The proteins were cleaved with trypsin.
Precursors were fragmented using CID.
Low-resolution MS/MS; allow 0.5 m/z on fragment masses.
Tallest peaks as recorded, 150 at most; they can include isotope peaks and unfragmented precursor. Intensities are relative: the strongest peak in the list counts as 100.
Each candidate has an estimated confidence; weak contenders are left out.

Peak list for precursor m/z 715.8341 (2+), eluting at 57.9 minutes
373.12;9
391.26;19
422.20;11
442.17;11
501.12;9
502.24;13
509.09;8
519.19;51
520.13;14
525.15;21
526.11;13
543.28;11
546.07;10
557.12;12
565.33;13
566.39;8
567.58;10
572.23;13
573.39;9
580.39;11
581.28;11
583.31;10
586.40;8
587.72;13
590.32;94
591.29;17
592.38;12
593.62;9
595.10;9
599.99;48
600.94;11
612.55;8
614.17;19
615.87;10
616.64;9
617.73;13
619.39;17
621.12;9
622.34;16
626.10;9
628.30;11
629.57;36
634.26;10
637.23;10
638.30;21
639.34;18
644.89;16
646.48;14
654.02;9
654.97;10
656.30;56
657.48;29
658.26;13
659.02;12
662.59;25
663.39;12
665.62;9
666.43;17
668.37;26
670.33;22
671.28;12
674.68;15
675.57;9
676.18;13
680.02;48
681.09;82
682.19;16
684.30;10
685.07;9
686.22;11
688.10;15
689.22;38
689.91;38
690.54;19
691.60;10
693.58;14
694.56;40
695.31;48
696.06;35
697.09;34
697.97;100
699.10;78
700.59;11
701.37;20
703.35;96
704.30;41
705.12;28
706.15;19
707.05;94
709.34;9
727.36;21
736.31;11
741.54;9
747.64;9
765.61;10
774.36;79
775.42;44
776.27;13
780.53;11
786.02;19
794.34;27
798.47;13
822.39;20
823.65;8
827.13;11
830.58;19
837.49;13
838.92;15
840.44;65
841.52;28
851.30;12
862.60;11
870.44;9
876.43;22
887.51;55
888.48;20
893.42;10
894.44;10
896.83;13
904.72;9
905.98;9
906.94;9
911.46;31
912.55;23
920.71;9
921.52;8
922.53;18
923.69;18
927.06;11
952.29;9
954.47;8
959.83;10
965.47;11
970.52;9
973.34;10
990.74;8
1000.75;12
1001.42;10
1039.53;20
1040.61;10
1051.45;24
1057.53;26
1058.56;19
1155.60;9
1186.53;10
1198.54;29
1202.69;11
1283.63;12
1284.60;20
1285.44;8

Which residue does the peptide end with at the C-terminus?
Lysine [K].

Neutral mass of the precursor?
1429.654 Da, the result of (m/z minus 1.00728) times 2.

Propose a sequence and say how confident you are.
TMFEQVDSAFQK [99%]

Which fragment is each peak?
prec-H2O^2+ 707.05, y10^2+ 599.99, y6 695.31, y10 1198.54, y7 794.34, y9 1051.45, b11 1284.60, y8 922.53, b7 851.30, y3 422.20, b6 736.31, y5 580.39, b5 637.23, b4 509.09, b11 iso1 1285.44

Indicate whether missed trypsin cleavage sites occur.
None were missed.

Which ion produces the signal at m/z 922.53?
m/z 922.53 is assigned as y8, that is, the last 8 residues (QVDSAFQK), charge 1+.